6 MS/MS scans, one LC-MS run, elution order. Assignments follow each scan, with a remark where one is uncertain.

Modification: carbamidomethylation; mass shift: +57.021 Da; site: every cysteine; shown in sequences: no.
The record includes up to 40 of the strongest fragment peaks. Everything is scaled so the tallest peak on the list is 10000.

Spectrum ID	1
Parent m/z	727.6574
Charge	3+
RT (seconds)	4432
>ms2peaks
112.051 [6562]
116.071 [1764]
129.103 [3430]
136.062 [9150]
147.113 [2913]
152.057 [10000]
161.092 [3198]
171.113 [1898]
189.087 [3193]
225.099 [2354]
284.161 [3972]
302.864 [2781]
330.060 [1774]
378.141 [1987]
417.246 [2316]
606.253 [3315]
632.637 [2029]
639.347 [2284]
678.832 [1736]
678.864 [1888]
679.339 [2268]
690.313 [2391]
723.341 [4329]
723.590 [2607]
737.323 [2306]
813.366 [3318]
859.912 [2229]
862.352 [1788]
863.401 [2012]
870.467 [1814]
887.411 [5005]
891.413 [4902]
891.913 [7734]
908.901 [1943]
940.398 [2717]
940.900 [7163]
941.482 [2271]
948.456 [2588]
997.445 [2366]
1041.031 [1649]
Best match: STIGVM(+15.99)VTAS(+79.97)HNPEEDNGVK
Match confidence: 60%
Other contenders: STIGVM(+15.99)VT(+79.97)ASHNPEEDNGVK - 30%
Positional isomers that this scan does not fully resolve.
Protein: Phosphoacetylglucosamine mutase (PGM3, O95394)
Residues: 55-74
Assignments for the first candidate:
m/z 129.10: y1-H2O
m/z 147.11: y1
m/z 161.09: a2
m/z 189.09: b2
m/z 284.16: b3-H2O
m/z 417.25: y4
m/z 690.31: y13-H3PO4^2
m/z 813.37: y15-H3PO4^2
m/z 862.35: y15^2
m/z 887.41: y8
m/z 891.41: y17-H3PO4^2
m/z 891.91: y17-H3PO4^2+i
m/z 940.40: y17^2

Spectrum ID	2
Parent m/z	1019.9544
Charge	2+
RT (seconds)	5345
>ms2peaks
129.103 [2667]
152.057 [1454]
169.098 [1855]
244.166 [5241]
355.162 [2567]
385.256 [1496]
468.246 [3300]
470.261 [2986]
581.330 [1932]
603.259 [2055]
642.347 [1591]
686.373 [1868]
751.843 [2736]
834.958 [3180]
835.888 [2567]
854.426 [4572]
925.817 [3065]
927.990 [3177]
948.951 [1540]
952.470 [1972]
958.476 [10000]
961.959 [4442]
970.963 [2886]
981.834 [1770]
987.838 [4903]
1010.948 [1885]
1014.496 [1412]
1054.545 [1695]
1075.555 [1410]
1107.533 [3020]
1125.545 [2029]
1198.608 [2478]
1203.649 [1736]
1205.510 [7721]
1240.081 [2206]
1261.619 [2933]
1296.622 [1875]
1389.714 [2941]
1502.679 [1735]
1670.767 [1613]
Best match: (+42.01)-ATDDKT(+79.97)SPTLDSANDLPR
Match confidence: 30%
Other contenders: (+42.01)-ATDDKTS(+79.97)PTLDSANDLPR - 25%; anything else - 45%
Positional isomers that this scan does not fully resolve.
Assignments for the first candidate:
m/z 385.26: y3
m/z 970.96: prec-H3PO4^2
m/z 1010.95: prec-H2O^2
m/z 1198.61: y11

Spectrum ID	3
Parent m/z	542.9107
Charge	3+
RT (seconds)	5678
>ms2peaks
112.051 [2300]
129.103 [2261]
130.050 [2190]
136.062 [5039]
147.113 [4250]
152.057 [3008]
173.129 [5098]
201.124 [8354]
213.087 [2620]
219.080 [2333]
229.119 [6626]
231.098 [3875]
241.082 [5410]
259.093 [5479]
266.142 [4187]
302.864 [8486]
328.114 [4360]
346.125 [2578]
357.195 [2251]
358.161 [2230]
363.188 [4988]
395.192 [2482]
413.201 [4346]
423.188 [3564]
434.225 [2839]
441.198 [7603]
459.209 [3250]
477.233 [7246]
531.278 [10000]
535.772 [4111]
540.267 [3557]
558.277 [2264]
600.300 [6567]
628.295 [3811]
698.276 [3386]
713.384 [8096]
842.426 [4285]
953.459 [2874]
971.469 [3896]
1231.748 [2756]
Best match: EESLVEELS(+79.97)PASEK
Match confidence: 99%
Molecular formula: C65H108N15O31P
Calculated mass: 1625.7073 Da
Protein: Bcl-2-like protein 13 (BCL2L13, Q9BXK5)
Residues: 418-431
Assignments:
m/z 129.10: y1-H2O
m/z 147.11: y1
m/z 173.13: internal-SL-CO
m/z 201.12: internal-SL
m/z 229.12: internal-VE
m/z 231.10: a2
m/z 241.08: b2-H2O
m/z 259.09: b2
m/z 266.14: y5^2
m/z 328.11: b3-H2O
m/z 346.13: b3
m/z 357.20: y7-H3PO4^2
m/z 358.16: internal-VEE
m/z 363.19: y3
m/z 434.23: y4
m/z 441.20: b4-H2O
m/z 459.21: b4
m/z 531.28: y5
m/z 535.77: y10-H3PO4^2
m/z 540.27: b5-H2O
m/z 558.28: b5
m/z 600.30: y6-H3PO4
m/z 698.28: y6
m/z 713.38: y7-H3PO4
m/z 842.43: y8-H3PO4
m/z 971.47: y9-H3PO4

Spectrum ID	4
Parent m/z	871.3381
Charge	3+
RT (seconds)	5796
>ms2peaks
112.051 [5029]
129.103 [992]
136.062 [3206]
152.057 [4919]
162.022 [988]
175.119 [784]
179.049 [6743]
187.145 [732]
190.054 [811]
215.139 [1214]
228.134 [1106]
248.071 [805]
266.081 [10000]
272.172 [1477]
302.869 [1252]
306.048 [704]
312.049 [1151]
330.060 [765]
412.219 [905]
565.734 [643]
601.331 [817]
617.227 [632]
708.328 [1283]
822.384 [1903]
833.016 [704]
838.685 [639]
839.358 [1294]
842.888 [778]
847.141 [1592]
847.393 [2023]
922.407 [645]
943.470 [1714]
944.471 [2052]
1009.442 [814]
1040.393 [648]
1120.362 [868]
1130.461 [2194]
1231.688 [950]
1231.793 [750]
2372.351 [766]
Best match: TLS(+79.97)QSS(+79.97)ESGTLSSGPPGHTM(+15.99)EVSC
Match confidence: 15%
Other contenders: TLS(+79.97)QS(+79.97)SESGTLSSGPPGHTM(+15.99)EVSC - 10%; TLS(+79.97)QSSES(+79.97)GTLSSGPPGHTM(+15.99)EVSC - 10%; TLSQS(+79.97)SES(+79.97)GTLSSGPPGHTM(+15.99)EVSC - 10%; anything else - 55%
Positional isomers that this scan does not fully resolve.
Assignments for the first candidate:
m/z 179.05: y1
m/z 187.15: a2
m/z 215.14: b2
m/z 248.07: y2-H2O
m/z 266.08: y2
m/z 412.22: b4-H3PO4
m/z 565.73: y10^2
m/z 838.69: prec-H3PO4^3
m/z 1040.39: b10-H3PO4
m/z 1120.36: b10-H2O
m/z 1130.46: y10

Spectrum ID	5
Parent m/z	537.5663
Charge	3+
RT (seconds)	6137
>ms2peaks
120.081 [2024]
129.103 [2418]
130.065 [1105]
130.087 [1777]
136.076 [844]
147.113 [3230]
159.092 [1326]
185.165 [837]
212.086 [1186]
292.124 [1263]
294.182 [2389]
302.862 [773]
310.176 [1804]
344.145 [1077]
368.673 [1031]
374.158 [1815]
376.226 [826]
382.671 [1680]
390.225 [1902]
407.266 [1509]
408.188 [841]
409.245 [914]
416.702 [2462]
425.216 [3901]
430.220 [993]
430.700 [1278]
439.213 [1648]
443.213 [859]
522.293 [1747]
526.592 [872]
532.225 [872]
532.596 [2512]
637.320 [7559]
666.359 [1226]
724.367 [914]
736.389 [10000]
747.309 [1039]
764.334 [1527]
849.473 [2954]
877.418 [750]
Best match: GRS(+79.97)FMNNWEVYK
Match confidence: 90%
Molecular formula: C69H100N19O22PS
Calculated mass: 1609.6749 Da
Protein: ATP-dependent 6-phosphofructokinase, muscle type (PFKM, P08237)
Residues: 375-386
Assignments:
m/z 120.08: immonium F
m/z 129.10: y1-H2O
m/z 130.09: y1-NH3
m/z 136.08: immonium Y
m/z 147.11: y1
m/z 159.09: immonium W
m/z 310.18: y2
m/z 409.25: y3
m/z 430.22: b4-H3PO4
m/z 724.37: y5

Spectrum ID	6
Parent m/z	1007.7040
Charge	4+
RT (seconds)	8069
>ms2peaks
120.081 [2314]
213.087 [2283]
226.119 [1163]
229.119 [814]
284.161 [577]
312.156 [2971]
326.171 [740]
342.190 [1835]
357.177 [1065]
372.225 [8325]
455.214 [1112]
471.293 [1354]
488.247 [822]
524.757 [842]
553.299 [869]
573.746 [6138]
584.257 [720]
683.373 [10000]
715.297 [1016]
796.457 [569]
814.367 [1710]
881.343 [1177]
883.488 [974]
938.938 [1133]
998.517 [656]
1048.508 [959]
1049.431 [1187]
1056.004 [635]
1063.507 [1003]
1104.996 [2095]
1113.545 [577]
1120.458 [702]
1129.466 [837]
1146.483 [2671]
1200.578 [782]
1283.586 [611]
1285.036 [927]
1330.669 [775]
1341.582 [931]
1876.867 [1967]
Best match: VEQPVPDHSELVEDSS(+79.97)PDSEPVDLFSDDSIPDVPQK
Match confidence: 55%
Other contenders: VEQPVPDHSELVEDSSPDS(+79.97)EPVDLFSDDSIPDVPQK - 15%; VEQPVPDHSELVEDS(+79.97)SPDSEPVDLFSDDSIPDVPQK - 15%; anything else - 15%
Positional isomers that this scan does not fully resolve.
Protein: Reticulon-4 (RTN4, Q9NQC3)
Residues: 724-759
Assignments for the first candidate:
m/z 120.08: immonium F
m/z 213.09: internal-PD
m/z 226.12: internal-QP
m/z 229.12: b2
m/z 312.16: internal-VPD
m/z 326.17: internal-EPV
m/z 342.19: y6^2
m/z 357.18: b3
m/z 372.23: y3
m/z 471.29: y4
m/z 553.30: b5
m/z 683.37: y6
m/z 796.46: y7
m/z 883.49: y8
m/z 998.52: y9
m/z 1113.55: y10
m/z 1120.46: b20-NH3^2
m/z 1200.58: y11
m/z 1330.67: b12

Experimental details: The origin of the sample is Homo sapiens. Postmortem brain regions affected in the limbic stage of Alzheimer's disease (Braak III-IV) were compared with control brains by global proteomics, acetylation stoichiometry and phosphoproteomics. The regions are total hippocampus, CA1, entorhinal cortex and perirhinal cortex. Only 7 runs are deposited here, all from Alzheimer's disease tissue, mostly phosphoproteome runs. Sample conditions: material: brain tissue, entorhinal cortex; clinical group: Alzheimer's disease (Braak stage III-IV); extract: Fe(III)-IMAC phosphopeptide enrichment. Digestion protease: trypsin. Instrument = Q Exactive HF; fragmentation = HCD.